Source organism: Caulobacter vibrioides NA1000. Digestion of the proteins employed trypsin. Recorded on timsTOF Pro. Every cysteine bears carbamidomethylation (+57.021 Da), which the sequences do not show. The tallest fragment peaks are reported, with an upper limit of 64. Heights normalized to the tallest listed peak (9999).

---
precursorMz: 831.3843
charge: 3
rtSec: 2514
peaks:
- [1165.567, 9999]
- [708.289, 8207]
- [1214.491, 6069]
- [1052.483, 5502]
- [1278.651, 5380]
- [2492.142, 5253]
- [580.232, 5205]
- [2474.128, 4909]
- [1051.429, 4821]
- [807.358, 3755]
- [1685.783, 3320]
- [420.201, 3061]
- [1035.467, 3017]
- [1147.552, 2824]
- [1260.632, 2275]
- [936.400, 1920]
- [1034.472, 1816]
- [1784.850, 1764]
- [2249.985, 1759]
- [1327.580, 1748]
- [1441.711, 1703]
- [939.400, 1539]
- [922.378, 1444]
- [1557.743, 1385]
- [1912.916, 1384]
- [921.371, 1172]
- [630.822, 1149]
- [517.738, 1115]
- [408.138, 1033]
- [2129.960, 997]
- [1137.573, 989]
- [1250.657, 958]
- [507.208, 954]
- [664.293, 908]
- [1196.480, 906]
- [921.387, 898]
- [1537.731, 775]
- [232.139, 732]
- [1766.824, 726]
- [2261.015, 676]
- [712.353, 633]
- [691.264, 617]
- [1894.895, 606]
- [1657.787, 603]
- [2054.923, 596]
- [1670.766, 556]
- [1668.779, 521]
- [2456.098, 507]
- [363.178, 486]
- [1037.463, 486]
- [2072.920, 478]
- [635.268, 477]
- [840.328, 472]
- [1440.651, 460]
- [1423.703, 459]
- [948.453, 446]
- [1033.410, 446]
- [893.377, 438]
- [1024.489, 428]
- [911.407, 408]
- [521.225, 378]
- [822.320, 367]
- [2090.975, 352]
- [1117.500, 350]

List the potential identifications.
QLCDEHGVLLIYDEVQCGMGR
Posterior probability: 99%

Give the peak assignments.
y2: 232.139
y3: 363.178
internal YDE: 408.138
y4: 420.201
internal YDEV: 507.208
b9-H2O 2+: 517.738
internal IYDE: 521.225
y5: 580.232
b11-H2O 2+: 630.822
y11 2+: 664.293
y6-NH3: 691.264
y6: 708.289
b12-H2O 2+: 712.353
y7: 807.358
b7-H2O: 822.320
b7: 840.328
a8: 911.407
b8-H2O: 921.387
b8-NH3: 922.378
y8: 936.400
b8: 939.400
b16-NH3 2+: 948.453
a9: 1024.489
y9-H2O: 1033.410
b9-H2O: 1034.472
b9-NH3: 1035.467
y18-NH3 2+: 1037.463
y9: 1051.429
b9: 1052.483
a10: 1137.573
b10-H2O: 1147.552
b10: 1165.567
y10-H2O: 1196.480
y10: 1214.491
a11: 1250.657
b11-H2O: 1260.632
b11: 1278.651
y11: 1327.580
b12-H2O: 1423.703
y12: 1440.651
b12: 1441.711
a14: 1657.787
b14: 1685.783
b15-H2O: 1766.824
b15: 1784.850
b16-H2O: 1894.895
b16: 1912.916
b17-H2O: 2054.923
b17: 2072.920
y18: 2090.975
b18: 2129.960
b19: 2261.015
prec: 2492.142

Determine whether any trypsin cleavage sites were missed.
Zero.

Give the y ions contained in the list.
y2, y3, y4, y5, y6, y7, y8, y9, y10, y11, y12 and y18.

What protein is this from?
Acetylornithine aminotransferase 2 (argD2, Q9A652), residues 212 to 232.